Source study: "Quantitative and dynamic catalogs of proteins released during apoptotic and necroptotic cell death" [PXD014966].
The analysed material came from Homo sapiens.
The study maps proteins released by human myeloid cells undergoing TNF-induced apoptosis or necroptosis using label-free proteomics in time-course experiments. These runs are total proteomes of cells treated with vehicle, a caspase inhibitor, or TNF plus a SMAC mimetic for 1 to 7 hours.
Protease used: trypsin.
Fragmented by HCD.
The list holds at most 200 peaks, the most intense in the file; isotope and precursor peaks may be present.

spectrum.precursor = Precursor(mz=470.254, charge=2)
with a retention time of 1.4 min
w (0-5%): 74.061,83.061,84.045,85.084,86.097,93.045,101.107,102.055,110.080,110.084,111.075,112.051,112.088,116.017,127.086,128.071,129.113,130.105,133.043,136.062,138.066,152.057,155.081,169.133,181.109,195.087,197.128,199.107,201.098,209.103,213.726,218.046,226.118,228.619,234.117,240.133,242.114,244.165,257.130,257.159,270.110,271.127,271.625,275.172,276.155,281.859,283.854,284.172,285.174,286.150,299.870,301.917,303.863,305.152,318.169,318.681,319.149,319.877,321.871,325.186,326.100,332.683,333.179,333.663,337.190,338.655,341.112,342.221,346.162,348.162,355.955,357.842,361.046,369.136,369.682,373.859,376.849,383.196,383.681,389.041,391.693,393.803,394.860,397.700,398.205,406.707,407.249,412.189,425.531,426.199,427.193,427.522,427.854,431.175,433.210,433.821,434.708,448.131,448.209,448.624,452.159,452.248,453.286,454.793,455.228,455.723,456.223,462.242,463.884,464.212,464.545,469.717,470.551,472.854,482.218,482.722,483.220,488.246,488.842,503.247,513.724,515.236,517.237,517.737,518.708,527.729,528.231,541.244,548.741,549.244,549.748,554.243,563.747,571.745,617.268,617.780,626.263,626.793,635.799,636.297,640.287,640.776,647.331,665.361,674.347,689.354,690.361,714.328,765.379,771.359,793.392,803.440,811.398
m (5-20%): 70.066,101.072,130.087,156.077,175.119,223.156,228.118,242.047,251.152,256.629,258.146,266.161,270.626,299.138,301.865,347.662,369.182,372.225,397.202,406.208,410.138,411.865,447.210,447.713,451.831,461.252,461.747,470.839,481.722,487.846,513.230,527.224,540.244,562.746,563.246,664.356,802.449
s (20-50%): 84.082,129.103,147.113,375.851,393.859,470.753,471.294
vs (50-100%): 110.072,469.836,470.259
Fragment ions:
147.113  y_1
276.155  y_2
689.354  y_5
802.449  y_6
251.152  b_2
407.249  b_3
664.356  b_5
332.683  b_5^2
793.392  b_6
397.202  b_6^2
129.103  y_1-H2O
130.087  y_1-NH3
258.146  y_2-H2O
647.331  b_5-NH3
223.156  a_2
461.252  prec-H2O^2
461.747  prec-NH3^2
470.259  prec^2
84.045  immonium E-H2O
84.082  immonium K-NH3
86.097  immonium L/I
101.072  immonium Q
101.107  immonium K
102.055  immonium E
110.072  immonium H
112.088  immonium R-NH3
129.113  immonium R
85.084  immonium K-NH3 isotope
111.075  immonium H isotope
130.105  y_1-H2O isotope
397.700  b_6^2 isotope
398.205  b_6^2 2nd isotope
665.361  b_5 isotope
690.361  y_5 isotope
Candidate sequences: {"HLRQEEK": "65%"}
Observed mass: 938.493 Da